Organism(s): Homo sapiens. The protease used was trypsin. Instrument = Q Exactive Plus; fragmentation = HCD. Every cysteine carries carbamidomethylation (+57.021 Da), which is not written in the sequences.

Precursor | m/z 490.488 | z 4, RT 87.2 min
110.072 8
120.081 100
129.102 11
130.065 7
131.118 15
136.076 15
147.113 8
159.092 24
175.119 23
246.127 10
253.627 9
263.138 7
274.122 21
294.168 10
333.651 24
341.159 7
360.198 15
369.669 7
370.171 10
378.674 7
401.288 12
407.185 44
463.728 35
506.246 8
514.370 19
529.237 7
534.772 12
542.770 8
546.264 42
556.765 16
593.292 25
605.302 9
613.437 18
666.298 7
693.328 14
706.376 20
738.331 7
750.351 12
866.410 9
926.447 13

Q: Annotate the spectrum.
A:
175.119  y1 +R
360.198  y3 +NA
546.264  y5 +GE
693.328  y6 +F
750.351  y7 +G
529.237  b5
666.298  b6 +H
333.651  b6++
407.185  b7++ +F
926.447  b8 +L
463.728  b8++
556.765  b9++ +W
341.159  internal WPG
110.072  imm. H
120.081  imm. F
159.092  imm. W

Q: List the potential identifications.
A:
1) RDEAGHFLWPGFGENAR - confident, 99%

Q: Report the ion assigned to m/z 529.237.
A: Assignment for m/z 529.237: b5, i.e. the first 5 residues (RDEAG), charge 1+.

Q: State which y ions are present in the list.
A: y1, y3, y5, y6 and y7.

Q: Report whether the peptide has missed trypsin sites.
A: 1 (after R1).

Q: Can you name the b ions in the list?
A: b5, b6, b7, b8 and b9.